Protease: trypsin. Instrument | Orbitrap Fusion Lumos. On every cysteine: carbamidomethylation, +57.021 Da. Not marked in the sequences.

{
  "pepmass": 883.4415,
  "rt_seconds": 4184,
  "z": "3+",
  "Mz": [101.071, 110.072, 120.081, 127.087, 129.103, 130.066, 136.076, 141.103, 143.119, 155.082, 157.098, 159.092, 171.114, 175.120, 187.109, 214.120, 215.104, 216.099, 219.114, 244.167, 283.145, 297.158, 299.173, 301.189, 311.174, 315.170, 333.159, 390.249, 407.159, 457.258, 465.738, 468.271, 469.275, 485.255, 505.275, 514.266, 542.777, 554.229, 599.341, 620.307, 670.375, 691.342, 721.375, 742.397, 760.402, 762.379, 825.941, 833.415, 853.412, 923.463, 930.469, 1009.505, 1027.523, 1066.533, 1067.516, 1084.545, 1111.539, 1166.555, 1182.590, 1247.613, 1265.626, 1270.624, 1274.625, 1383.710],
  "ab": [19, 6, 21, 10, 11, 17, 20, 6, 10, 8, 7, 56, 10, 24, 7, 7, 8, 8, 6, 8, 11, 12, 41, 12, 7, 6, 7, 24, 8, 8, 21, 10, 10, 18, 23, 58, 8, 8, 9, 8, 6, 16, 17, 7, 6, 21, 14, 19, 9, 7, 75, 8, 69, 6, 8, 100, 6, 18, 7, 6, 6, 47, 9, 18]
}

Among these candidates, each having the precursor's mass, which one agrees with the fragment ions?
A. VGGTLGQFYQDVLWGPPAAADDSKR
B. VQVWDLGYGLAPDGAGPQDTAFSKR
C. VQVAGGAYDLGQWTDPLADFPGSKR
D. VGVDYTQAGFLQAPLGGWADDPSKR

Candidate A: VGGTLGQFYQDVLWGPPAAADDSKR. Ion matches (b and y): 22 for A, 2 for B, 2 for C and 3 for D.

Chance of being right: 0.99
Fragment ions:
175.120 y1 +R
390.249 y3 +SK
505.275 y4 +D
620.307 y5 +D
691.342 y6 +A
762.379 y7 +A
833.415 y8 +A
930.469 y9 +P
465.738 y9^2
1027.523 y10 +P
514.266 y10^2
1084.545 y11 +G
542.777 y11^2
1270.624 y12 +W
1383.710 y13 +L
157.098 b2 +VG
214.120 b3 +G
315.170 b4 +T
760.402 b8
923.463 b9 +Y
1166.555 b11 +QD
1265.626 b12 +V
1009.505 y10-H2O
1066.533 y11-H2O
1067.516 y11-NH3
297.158 b4-H2O
742.397 b8-H2O
1247.613 b12-H2O
129.103 a2
127.087 internal GP-CO
143.119 internal LG-CO
155.082 internal GP
171.114 internal LG
187.109 internal DV-CO
215.104 internal DV
216.099 internal GGT
299.173 internal LGQ
311.174 internal PAAA
333.159 internal GQF
407.159 internal YQD
554.229 internal FYQD
101.071 Q immonium
120.081 F immonium
136.076 Y immonium
159.092 W immonium